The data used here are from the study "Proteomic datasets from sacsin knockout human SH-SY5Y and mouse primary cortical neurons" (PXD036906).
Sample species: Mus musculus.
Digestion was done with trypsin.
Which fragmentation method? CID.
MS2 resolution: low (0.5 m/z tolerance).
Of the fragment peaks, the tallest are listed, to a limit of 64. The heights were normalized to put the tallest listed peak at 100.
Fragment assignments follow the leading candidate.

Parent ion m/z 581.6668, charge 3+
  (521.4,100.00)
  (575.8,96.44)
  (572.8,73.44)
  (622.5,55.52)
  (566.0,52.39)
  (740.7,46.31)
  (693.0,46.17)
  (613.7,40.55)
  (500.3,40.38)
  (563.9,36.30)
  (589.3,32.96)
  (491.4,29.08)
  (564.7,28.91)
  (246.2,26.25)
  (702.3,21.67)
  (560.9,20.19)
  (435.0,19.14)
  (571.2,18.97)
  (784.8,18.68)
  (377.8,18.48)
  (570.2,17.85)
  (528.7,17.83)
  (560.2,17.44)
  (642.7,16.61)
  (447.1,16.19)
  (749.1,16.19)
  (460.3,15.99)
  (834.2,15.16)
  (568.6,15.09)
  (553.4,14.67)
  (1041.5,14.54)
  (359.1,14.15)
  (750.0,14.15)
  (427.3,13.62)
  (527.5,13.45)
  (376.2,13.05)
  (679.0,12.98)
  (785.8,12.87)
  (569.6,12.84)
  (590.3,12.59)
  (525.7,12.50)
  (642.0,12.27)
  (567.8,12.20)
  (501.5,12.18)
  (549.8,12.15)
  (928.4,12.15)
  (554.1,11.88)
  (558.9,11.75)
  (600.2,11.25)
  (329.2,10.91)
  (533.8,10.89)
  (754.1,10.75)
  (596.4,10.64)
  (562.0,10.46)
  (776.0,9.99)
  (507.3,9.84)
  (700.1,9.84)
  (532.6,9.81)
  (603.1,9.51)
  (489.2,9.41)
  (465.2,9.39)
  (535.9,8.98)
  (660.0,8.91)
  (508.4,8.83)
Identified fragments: 246.2 is y2 +AR; 359.1 is y3 +L; 460.3 is y4 +T; 589.3 is y5 +E; 702.3 is y6 +L; 570.2 is b3 +[TMT6plex]-IQV; 928.4 is b6 +QDD; 1041.5 is b7 +L; 521.4 is b7++; 693.0 is b10++ +LET; 784.8 is b12++ +LA; 571.2 is y5-H2O; 776.0 is b12-H2O++; 575.8 is precursor-H2O+++; 590.3 is y5 isotope
Proposed peptides:
  [TMT6plex]-IQVQDDLLETLAR, 99%
PTMs: a TMT 6/10/11-plex tag on the N-terminus; Elemental formula: C73[13C]4H132N19[15N]O25; Error: +0.5 ppm; Matched intensity: 33%; Cleavages seen: 8 of 12; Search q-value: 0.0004; Taxon: Mus musculus; Order taken from the database: I1-V3, Q4-D6